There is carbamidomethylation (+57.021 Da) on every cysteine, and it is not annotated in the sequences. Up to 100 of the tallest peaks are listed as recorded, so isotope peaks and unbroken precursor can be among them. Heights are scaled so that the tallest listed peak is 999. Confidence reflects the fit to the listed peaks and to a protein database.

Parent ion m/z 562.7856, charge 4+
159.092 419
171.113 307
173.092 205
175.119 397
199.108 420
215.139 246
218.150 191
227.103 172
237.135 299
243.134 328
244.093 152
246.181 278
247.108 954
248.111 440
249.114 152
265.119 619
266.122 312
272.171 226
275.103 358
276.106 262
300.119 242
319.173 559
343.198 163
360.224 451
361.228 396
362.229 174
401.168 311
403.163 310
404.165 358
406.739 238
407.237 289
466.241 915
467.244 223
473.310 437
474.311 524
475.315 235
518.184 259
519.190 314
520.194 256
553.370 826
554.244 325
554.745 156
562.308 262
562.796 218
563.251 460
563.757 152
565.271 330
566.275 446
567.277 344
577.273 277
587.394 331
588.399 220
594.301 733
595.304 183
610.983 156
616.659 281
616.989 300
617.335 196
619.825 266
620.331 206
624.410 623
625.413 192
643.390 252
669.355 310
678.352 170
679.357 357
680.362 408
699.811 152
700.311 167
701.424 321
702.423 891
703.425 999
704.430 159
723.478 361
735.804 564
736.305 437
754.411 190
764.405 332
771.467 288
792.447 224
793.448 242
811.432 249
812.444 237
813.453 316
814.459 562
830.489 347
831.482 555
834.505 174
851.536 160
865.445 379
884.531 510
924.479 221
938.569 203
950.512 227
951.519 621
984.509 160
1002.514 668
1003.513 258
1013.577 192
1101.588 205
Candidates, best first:
#1 TPSDPENGLVHVHTGIQFGSR (99%)
Theoretical neutral mass: 2247.1032 Da; Precursor error: +4.5 ppm; Share of listed intensity explained: 25%; Protein match: Complement component receptor 1-like protein (Cr1l, Q64735); Position in protein: 148-168; Taxon: Mus musculus; Observed mass: 2247.113 Da; Order not shown by the fragments: T1-P2, S3-D4, P5-E6, G8-L9, H13-T14, G15-I16, G19-S20
Matched peaks:
466.241: y4
594.301: y5
1002.514: y9
319.173: y3
199.108: b2
175.119: y1
764.405: y7
565.271: b11-18^2+
401.168: b4
669.355: y12^2+
171.113: a2
616.989: y17^3+ iso1
616.659: y17^3+
577.273: y5-17
619.825: y11^2+
1003.513: y9 iso1
811.432: y15^2+
300.119: int PSD
467.244: y4 iso1
924.479: y17^2+
620.331: y11^2+ iso1
1101.588: y10
754.411: y14^2+
595.304: y5 iso1
984.509: y9-18
Looks chimeric with: WSQVAPPVLK/2 at m/z 562.83, with y5 553.370, y6 624.410, y7 723.478, y8 851.536, y9 938.569

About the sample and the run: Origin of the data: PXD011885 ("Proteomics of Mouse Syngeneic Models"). Organism of origin: Mus musculus. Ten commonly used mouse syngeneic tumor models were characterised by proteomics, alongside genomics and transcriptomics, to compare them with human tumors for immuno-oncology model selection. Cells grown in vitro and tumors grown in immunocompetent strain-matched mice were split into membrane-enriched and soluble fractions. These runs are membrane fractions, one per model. Recorded for this sample: strain: RENCA; tumor type: renal cancer; extract: membrane-enriched fraction. The protein sample was treated with trypsin for digestion. The measurements used Q Exactive as the mass spectrometer and HCD for fragmentation.